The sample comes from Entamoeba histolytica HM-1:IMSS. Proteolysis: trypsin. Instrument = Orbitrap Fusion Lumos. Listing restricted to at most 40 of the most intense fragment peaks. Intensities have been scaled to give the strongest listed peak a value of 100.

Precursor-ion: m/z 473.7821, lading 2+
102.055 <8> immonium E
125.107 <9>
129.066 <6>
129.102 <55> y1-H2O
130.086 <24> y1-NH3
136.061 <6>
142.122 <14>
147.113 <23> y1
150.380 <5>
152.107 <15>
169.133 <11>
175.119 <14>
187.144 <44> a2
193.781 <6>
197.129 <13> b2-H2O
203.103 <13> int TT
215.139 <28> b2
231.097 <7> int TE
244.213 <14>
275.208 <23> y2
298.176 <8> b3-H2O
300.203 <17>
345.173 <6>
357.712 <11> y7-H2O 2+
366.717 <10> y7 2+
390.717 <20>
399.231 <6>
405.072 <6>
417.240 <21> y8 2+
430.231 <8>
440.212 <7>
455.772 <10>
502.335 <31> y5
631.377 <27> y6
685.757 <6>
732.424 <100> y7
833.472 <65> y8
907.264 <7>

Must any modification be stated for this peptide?
Modifications to report: none.

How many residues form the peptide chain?
Number of residues: 9.

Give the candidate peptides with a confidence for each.
* LTTEGGIKK 99%